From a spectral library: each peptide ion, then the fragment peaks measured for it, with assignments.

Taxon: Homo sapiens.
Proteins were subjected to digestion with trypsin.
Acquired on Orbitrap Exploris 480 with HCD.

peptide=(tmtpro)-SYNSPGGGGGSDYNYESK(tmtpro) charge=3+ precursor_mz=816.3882
112.051 9
119.049 7
136.076 99 "imm Y"
147.077 7
152.057 7
200.340 6
202.587 7
203.067 10 "internal SD"
212.103 7 "internal PGG"
214.829 7
226.668 10
230.170 39
233.181 14
242.078 11
248.194 7
250.119 16 "internal YN-28"
251.103 9
269.125 9 "internal PGGG"
278.114 13 "internal YN"
282.109 7
299.099 13
305.215 35 "intact tag"
356.119 6
388.288 15
392.247 38 "b(1)"
404.713 14
451.320 46 "y(1)"
470.201 8
490.296 9
522.357 12
537.301 7 "b(2)-18"
538.352 100 "y(2)"
551.351 10
555.310 24 "b(2)"
560.772 7
567.216 7
585.227 28
641.362 8 "a(3)"
649.383 13 "y(3)-18"
667.395 62 "y(3)"
669.354 61 "b(3)"
728.391 31 "a(4)"
738.373 29 "b(4)-18"
753.409 11
756.386 91 "b(4)"
830.456 32 "y(4)"
839.254 7
910.459 11 "b(6)"
944.502 14 "y(5)"
967.480 9 "b(7)"
1024.508 8 "b(8)"
1081.524 8 "b(9)"
1340.606 19 "b(12)"
1360.361 7
1469.411 8
1471.743 8
1472.735 10
1476.766 9
1712.913 10
2115.806 8
2386.434 6
2387.002 13
2388.830 8
2469.041 17
Posterior probability: 99%

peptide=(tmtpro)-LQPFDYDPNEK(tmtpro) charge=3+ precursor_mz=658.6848
110.071 10
115.087 4
120.081 23 "imm F"
136.076 51 "imm Y"
136.080 4
154.456 3
159.092 7
167.082 7
175.119 7
184.108 8 "internal PN-28"
185.092 8
209.092 3
212.103 17 "internal PN"
217.134 22 "internal PF-28"
226.666 5
230.170 13
232.177 4
233.181 7
241.082 3
245.129 3 "internal PF"
251.103 13 "internal DY-28"
263.103 8 "internal FD"
273.681 5
279.098 5 "internal DY"
296.124 3
305.215 30 "intact tag"
323.225 7
330.680 3
338.692 3
341.146 5 "internal PNE"
360.156 22 "internal PFD"
362.235 3
376.252 3
387.720 8 "y(4)-17^2"
388.289 9
390.304 12 "a(1)"
396.233 6 "y(4)^2"
406.263 4
418.299 60 "b(1)"
418.321 4
435.325 9
451.320 45 "y(1)"
451.344 4
453.284 3
475.321 8
492.294 6
518.361 14 "a(2)"
519.310 3
529.333 4 "b(2)-17"
546.357 100 "b(2)"
562.352 6 "y(2)-18"
580.362 20 "y(2)"
588.401 5
626.348 3
638.244 6 "internal PFDYD"
677.378 11 "y(3)-17"
694.405 24 "y(3)"
705.374 4
717.448 8
762.485 3
791.457 24 "y(4)"
905.508 10 "b(5)"
1157.573 3
1161.590 6
Posterior probability: 99%